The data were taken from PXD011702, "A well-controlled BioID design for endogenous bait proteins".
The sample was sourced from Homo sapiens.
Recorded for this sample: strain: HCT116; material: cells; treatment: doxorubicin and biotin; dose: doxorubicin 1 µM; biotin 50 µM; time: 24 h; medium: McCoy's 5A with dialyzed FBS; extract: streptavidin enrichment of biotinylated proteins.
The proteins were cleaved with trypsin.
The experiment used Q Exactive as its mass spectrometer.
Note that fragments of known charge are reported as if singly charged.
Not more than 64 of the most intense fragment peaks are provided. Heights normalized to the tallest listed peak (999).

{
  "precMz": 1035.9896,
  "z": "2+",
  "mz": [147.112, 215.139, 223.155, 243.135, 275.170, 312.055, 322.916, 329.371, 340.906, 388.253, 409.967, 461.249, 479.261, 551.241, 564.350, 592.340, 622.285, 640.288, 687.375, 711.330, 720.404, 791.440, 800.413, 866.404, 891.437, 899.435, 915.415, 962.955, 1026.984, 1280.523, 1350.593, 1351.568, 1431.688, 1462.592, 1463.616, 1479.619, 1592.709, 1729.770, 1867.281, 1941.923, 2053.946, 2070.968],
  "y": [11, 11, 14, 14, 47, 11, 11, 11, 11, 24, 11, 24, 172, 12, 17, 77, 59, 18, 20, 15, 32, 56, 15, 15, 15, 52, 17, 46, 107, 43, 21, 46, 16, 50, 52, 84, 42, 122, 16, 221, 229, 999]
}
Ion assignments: 147.112 (y1), 275.170 (y3), 388.253 (y4), 687.375 (y7), 1280.523 (y10), 1351.568 (y11), 1479.619 (y12), 1592.709 (y13), 1729.770 (y14), 1941.923 (y16), 243.135 (b2), 479.261 (b4), 592.340 (b5), 720.404 (b6), 791.440 (b7), 1462.592 (y12-NH3), 461.249 (b4-H2O), 215.139 (a2), 564.350 (a5), 1026.984 (precursor-H2O²⁺), 2070.968 (precursor)
Possible identities: {"EIVHIQAGQC[Glutathione]GNQIGAK": "45%", "EIVHLQAGQC[Glutathione]GNQIGAK": "45%"}
Measured neutral mass: 2069.965 Da